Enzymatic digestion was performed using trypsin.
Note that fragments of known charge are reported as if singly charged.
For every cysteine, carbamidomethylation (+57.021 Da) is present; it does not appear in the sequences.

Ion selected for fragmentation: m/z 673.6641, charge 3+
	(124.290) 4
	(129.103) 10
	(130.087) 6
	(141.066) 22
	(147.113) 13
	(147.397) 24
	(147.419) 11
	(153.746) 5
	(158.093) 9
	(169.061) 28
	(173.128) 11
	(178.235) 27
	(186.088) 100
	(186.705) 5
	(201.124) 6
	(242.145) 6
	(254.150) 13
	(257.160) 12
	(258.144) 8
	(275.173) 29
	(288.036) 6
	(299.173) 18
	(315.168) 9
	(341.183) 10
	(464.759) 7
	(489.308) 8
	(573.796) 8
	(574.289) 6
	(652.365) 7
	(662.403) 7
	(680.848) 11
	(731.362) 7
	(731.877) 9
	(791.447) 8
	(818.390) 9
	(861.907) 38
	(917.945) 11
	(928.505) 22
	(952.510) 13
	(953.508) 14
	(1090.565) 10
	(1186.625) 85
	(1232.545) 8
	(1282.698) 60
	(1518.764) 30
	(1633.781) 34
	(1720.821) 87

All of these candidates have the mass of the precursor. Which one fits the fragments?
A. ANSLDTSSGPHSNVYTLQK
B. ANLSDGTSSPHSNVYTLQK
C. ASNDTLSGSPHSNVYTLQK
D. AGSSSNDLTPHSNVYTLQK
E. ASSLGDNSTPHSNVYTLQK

B, i.e. ANLSDGTSSPHSNVYTLQK. Matched ions (b and y): 9 for A, 13 for B, 6 for C, 6 for D and 6 for E.

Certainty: almost certain
Peaks accounted for:
* 186.088 = b2+
* 1720.821 = y16+
* 1186.625 = y10+
* 1633.781 = y15+
* 1518.764 = y14+
* 275.173 = y2+
* 169.061 = b2-NH3+
* 299.173 = b3+
* 953.508 = y8+ iso1
* 147.113 = y1+
* 952.510 = y8+
* 257.160 = y2-H2O+
* 173.128 = internal LS-CO
* 680.848 = y12++
* 129.103 = y1-H2O+
* 315.168 = internal NLS
* 158.093 = a2+
* 258.144 = y2-NH3+
* 489.308 = y4+
* 652.365 = y5+
* 731.362 = y13++
* 201.124 = internal LS
* 130.087 = y1-NH3+